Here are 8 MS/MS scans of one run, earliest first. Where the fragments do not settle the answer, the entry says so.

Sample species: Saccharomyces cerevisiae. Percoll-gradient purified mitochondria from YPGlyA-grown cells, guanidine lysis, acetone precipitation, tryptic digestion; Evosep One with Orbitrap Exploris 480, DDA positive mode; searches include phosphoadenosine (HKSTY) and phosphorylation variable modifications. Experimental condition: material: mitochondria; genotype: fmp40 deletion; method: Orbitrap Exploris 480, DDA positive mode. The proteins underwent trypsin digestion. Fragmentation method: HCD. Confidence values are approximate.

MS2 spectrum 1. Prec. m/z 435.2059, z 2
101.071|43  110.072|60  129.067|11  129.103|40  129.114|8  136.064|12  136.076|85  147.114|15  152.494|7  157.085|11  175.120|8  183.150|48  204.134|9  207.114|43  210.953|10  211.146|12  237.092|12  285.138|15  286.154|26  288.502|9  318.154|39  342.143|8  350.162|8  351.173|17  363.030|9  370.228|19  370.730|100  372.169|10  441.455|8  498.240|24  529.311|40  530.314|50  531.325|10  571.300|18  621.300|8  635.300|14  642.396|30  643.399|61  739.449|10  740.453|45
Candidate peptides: {"AYHFM[Oxidation]GK": 0.99}
Bond coverage: 5 of 6; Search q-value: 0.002; Protein match: ATP synthase subunit K, mitochondrial (ATP19, P81451); Location: 4-10; Organism: Saccharomyces cerevisiae
Fragment matches: 110.072 [Imm-H] | 129.103 [y1-H2O+] | 136.076 [Imm-Y] | 147.114 [y1+] | 204.134 [y2+] | 207.114 [a2+] | 286.154 [y5-CH4SO++] | 318.154 [y5++] | 351.173 [y3+] | 372.169 [b3+] | 498.240 [y4+] | 571.300 [y5-CH4SO+] | 635.300 [y5+]

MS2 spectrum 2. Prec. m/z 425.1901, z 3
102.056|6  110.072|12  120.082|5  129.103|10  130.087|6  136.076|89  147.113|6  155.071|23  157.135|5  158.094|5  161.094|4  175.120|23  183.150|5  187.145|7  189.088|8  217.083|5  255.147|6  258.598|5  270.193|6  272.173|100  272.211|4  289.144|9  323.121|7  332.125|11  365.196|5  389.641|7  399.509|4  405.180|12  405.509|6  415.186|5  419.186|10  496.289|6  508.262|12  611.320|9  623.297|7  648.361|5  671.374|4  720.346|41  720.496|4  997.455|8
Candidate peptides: {"RLPEDESYAR with a calcium ion in place of two protons (+37.947 Da); the site is not settled": 0.40}
Fragment matches: 102.056 [Imm-E] | 136.076 [Imm-Y] | 158.094 [y1-NH3+] | 175.120 [y1+] | 270.193 [b2+] | 323.121 [y5-H2O++] | 332.125 [y5++] | 389.641 [y6++] | 419.186 [precursor-H2O+++] | 496.289 [b4+] | 611.320 [b5+]

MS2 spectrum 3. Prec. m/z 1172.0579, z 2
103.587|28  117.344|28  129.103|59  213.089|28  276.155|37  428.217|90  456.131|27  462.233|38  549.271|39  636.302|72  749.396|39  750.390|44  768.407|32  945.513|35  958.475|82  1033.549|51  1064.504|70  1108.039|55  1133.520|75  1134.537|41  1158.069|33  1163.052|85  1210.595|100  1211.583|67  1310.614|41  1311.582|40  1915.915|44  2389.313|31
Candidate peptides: {"KSPDPIEGEQN[Deamidated]DSPVLSSWEK": 0.80, "KSPDPIEGEQ[Deamidated]NDSPVLSSWEK": 0.10}
Protein match: PUP1 protein homolog (YIL077C, P40508); Location: 229-249; Organism: Saccharomyces cerevisiae
Fragment matches under the best match: 129.103 [y1-H2O+] | 213.089 [internal-PD] | 276.155 [y2+] | 428.217 [b4+] | 462.233 [y3+] | 549.271 [y4+] | 636.302 [y5+] | 749.396 [y6+] | 945.513 [y8+] | 958.475 [y17++] | 1064.504 [y19++] | 1163.052 [precursor-H2O++] | 1311.582 [b12+] | 1915.915 [y17+]

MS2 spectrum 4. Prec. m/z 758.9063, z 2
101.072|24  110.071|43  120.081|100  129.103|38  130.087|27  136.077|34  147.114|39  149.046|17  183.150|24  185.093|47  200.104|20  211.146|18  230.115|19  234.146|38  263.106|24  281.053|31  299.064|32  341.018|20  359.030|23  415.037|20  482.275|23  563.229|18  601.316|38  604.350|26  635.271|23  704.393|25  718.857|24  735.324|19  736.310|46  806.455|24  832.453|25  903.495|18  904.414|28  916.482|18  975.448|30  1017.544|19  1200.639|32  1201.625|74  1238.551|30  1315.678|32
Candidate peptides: {"TTLPSNALN[Deamidated]QLTSR": 0.90}
Bond coverage: 5 of 13; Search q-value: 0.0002; Protein match: Acetolactate synthase catalytic subunit, mitochondrial (ILV2, P07342); Location: 266-279; Organism: Saccharomyces cerevisiae
Fragment matches: 101.072 [Imm-Q] | 185.093 [b2-H2O+] | 601.316 [y11++] | 604.350 [y5+] | 832.453 [y7+] | 903.495 [y8+] | 1017.544 [y9+] | 1201.625 [y11+]

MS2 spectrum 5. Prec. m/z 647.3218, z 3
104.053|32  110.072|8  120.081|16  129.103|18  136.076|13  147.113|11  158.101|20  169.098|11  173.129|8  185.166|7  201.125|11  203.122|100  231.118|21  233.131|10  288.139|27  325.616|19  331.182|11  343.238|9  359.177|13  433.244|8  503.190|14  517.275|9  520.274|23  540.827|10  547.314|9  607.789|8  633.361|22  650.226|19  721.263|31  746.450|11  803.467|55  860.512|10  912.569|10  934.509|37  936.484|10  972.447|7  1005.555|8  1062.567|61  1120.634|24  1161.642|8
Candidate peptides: {"SYAYFM[Oxidation]VGAMGLLSSAGAK": 0.90}
Bond coverage: 10 of 18
Fragment matches: 104.053 [Imm-M] | 120.081 [Imm-F] | 129.103 [y1-H2O+] | 136.076 [Imm-Y] | 147.113 [y1+] | 201.125 [y2-NH3+] | 359.177 [internal-VGAM] | 433.244 [y5+] | 520.274 [y6+] | 633.361 [y7+] | 746.450 [y8+] | 803.467 [y9+] | 934.509 [y10+] | 1005.555 [y11+] | 1062.567 [y12+] | 1161.642 [y13+]

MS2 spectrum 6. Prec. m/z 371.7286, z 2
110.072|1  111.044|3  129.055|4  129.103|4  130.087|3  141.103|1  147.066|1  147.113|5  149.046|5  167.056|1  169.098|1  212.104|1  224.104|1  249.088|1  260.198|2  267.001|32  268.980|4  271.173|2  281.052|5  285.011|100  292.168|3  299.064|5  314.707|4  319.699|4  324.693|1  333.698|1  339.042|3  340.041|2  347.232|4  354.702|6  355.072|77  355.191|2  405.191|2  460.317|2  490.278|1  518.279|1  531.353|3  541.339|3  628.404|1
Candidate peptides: {"NPALSLK": 0.90}
Bond coverage: 6 of 6; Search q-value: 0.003; Protein match: ATP synthase subunit 5, mitochondrial (ATP5, P09457); Location: 76-82; Organism: Saccharomyces cerevisiae
Fragment matches: 129.103 [y1-H2O+] | 130.087 [y1-NH3+] | 147.113 [y1+] | 212.104 [b2+] | 260.198 [y2+] | 314.707 [y6++] | 347.232 [y3+] | 460.317 [y4+] | 531.353 [y5+] | 628.404 [y6+]

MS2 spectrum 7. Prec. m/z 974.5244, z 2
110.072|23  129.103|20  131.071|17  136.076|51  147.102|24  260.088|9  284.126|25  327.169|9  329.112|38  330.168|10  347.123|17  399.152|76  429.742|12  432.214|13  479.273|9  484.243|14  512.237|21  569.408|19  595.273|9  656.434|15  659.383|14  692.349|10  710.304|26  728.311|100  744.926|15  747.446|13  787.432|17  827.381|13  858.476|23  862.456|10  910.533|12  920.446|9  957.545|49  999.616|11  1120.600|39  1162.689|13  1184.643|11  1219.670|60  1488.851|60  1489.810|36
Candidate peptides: {"SN[Deamidated]GSIPTQYTELSPLLVK": 0.75}
Fragment matches: 129.103 [y1-H2O+] | 136.076 [Imm-Y] | 260.088 [b3+] | 327.169 [internal-PTQ] | 329.112 [b4-H2O+] | 330.168 [internal-ELS] | 347.123 [b4+] | 569.408 [y5+] | 656.434 [y6+] | 744.926 [y13++] | 999.616 [y9+] | 1162.689 [y10+] | 1488.851 [y13+]

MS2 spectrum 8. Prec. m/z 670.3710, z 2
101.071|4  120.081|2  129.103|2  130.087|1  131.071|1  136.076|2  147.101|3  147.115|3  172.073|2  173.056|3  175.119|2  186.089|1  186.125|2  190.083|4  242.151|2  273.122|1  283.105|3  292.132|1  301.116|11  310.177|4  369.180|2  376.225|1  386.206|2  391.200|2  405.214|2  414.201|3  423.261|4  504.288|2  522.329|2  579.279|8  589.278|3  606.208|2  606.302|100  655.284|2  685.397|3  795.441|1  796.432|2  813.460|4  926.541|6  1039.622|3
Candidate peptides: {"N[Deamidated]GQLIQYVLYK": 0.98}
Bond coverage: 9 of 10; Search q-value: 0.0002; Protein match: Altered inheritance of mitochondria protein 39, mitochondrial (AIM39, Q08223); Location: 379-389; Organism: Saccharomyces cerevisiae
Fragment matches: 101.071 [Imm-Q] | 129.103 [y1-H2O+] | 130.087 [y1-NH3+] | 136.076 [Imm-Y] | 147.115 [y1+] | 173.056 [b2+] | 273.122 [a3+] | 283.105 [b3-H2O+] | 301.116 [b3+] | 310.177 [y2+] | 376.225 [internal-YVL] | 386.206 [a4+] | 391.200 [internal-QYV] | 405.214 [internal-IQY] | 414.201 [b4+] | 423.261 [y3+] | 504.288 [internal-IQYV] | 522.329 [y4+] | 685.397 [y5+] | 796.432 [y6-NH3+] | 813.460 [y6+] | 926.541 [y7+] | 1039.622 [y8+]